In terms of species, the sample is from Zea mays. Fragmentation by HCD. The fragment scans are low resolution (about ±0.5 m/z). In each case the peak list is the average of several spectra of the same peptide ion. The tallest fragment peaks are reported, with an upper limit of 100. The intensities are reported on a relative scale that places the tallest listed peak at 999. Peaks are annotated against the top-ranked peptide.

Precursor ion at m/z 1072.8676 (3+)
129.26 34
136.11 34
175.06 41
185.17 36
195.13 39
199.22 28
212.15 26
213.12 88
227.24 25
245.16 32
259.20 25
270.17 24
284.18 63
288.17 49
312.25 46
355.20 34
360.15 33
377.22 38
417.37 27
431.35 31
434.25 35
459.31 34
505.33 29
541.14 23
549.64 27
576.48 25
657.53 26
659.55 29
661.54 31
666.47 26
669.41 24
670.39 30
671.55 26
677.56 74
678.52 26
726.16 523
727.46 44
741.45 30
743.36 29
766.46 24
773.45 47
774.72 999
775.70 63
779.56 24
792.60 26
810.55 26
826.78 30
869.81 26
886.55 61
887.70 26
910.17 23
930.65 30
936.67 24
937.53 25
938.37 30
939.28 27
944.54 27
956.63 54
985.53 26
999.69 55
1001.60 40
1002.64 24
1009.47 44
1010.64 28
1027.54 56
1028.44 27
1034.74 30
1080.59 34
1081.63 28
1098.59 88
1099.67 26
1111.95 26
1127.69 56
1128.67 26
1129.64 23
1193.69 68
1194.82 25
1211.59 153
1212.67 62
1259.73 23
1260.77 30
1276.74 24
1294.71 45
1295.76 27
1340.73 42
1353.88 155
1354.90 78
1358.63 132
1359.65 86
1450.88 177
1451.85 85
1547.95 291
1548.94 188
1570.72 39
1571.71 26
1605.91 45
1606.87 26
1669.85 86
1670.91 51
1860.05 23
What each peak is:
y3 +EIR: 417.37
y5 +LE: 659.55
y6 +N: 773.45
y7 +L: 886.55
y8 +L: 999.69
y9 +Q: 1127.69
y11 +PE: 1353.88
y12 +P: 1450.88
y12 2+: 726.16
y13 +P: 1547.95
y13 2+: 774.72
b2 +EE: 259.20
b8: 956.63
b9 +A: 1027.54
b10 +A: 1098.59
b11 +I: 1211.59
b12 +M(ox): 1358.63
b14 +PD: 1570.72
b15 +V: 1669.85
b10-H2O: 1080.59
b11-H2O: 1193.69
b12-H2O: 1340.73
y7 isotope: 887.70
b9 isotope: 1028.44
b10 isotope: 1099.67
y9 isotope: 1128.67
b11-H2O isotope: 1194.82
b11 isotope: 1212.67
y11 isotope: 1354.90
b12 isotope: 1359.65
y12 isotope: 1451.85
y13 isotope: 1548.94
b14 isotope: 1571.71
b15 isotope: 1670.91
Interpretation: EEVGFEHQAAIM(ox)PDVPPPEQLLNLEEIR
Certainty: 99%
Chemical formula: C142H222N36O47S; Calculated monoisotopic mass: 3215.5809 Da; Matched intensity: 64%; Bond coverage: 16 of 27; Residues the ladder does not order: V3-Q8, P13-D14, P18-E19, L24-E25, E26-R28